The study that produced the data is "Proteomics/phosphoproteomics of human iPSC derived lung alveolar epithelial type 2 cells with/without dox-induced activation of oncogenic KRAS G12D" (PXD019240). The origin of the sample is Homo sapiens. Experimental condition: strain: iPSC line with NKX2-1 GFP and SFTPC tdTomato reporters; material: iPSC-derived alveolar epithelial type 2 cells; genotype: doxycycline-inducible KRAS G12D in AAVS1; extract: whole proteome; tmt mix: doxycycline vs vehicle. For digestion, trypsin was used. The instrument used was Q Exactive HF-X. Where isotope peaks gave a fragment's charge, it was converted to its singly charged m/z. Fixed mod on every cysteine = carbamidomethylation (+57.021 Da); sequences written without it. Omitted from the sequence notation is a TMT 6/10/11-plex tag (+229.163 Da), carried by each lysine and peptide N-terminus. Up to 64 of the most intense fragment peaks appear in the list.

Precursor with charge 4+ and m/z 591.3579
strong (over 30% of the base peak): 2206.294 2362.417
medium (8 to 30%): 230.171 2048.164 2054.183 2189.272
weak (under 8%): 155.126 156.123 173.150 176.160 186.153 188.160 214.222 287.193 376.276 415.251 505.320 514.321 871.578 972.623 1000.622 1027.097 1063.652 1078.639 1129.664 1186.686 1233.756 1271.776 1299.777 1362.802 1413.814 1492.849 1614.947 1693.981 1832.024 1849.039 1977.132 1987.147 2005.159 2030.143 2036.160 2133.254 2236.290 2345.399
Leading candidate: GQVKEEGINKSEK
Posterior probability: 0.90
Elemental formula: C92[13C]16H184N22[15N]4O31; Error: -0.6 ppm; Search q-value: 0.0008; Protein match: Poly [ADP-ribose] polymerase 1 (PARP1, P09874); Residues: 509-521; Protein's organism: Homo sapiens; Residues the ladder does not order: K10-S11
Peak identities:
2362.417,prec
230.171,intact tag
1129.664,b6
1233.756,y7
376.276,y1
1000.622,b5
1186.686,b7
415.251,b2
1063.652,y5
1299.777,b8
1362.802,y8
1987.147,b12
287.193,b1
871.578,b4
1413.814,b9
514.321,b3
1271.776,a8
505.320,y2
972.623,a5